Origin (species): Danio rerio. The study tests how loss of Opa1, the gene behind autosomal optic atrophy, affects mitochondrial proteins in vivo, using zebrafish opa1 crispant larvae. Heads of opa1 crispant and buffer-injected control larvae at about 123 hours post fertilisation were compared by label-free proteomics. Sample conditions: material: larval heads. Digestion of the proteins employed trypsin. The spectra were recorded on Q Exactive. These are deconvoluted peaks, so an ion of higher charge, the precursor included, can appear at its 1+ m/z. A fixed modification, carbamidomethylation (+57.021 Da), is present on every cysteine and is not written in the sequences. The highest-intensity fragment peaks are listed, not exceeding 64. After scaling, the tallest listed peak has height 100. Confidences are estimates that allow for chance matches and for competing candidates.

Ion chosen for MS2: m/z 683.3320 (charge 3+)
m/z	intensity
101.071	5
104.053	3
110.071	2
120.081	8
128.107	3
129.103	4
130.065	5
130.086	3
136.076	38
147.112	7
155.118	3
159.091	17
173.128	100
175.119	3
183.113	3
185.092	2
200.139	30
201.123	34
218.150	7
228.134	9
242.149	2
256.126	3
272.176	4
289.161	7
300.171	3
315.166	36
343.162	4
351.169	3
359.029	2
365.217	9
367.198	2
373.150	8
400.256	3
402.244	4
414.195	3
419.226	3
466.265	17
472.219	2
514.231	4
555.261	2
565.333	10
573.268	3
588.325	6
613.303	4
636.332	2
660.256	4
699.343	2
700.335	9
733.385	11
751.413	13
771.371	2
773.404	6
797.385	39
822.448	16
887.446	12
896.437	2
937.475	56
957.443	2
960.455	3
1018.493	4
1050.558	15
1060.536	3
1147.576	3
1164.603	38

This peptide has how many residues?
Peptide length = 17 residues.

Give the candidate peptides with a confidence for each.
WLWTESTALYPSVYM(ox)GK
Probability correct: 99%

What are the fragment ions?
797.39: y7, 136.08: Imm-Y, 159.09: Imm-W, 733.39: y7-CH4SO, 700.34: y6, 147.11: y1, 613.30: y5, 272.18: a2, 129.10: y1-H2O, 514.23: y4, 300.17: b2, 104.05: Imm-M, 351.17: y3, 130.09: y1-NH3, 960.46: y8, 636.33: y6-CH4SO, 472.22: y8-NH3^2+, 957.44: b8-H2O

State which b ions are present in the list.
b2.

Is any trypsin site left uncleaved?
It has none.